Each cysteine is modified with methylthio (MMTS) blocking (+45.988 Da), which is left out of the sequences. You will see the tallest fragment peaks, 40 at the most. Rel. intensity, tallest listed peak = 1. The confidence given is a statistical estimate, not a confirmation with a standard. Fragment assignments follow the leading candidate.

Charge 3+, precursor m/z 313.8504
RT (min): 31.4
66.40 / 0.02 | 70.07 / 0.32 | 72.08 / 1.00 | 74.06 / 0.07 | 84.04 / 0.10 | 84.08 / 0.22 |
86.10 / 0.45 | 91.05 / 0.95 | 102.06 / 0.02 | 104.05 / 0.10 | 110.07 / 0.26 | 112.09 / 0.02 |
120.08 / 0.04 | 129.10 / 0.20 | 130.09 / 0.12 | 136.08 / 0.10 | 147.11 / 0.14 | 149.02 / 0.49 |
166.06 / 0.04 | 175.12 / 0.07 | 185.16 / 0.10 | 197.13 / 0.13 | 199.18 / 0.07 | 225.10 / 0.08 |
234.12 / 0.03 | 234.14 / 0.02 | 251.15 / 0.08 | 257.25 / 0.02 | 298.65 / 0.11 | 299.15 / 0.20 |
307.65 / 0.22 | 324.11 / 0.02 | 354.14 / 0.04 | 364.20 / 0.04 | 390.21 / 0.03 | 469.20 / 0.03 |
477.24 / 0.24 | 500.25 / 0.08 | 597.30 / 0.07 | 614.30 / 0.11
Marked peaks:
175.12	y1+
390.21	y3+
477.24	y4+
614.30	y5+
307.65	y5++
364.20	y6++
298.65	y5-H2O++
185.16	a2+
225.10	int(HS)
251.15	int(LH)
72.08	imm. V
74.06	imm. T
86.10	imm. L/I
110.07	imm. H
112.09	imm. R-NH3
Leading candidate: VLLHSTNR
Confidence: almost certain
Mods: none
Cleavages seen: 5 of 7
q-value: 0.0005
Species: Saccharomyces cerevisiae
Order taken from the database: V1-L2, T6-N7

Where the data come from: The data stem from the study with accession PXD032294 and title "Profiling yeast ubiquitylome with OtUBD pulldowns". organism=Saccharomyces cerevisiae. Experimental condition: material: whole cell lysate, affinity pulldown eluate; medium: YPD; time: mid-exponential phase. enzyme=trypsin. Measurements were performed with Q Exactive as the instrument.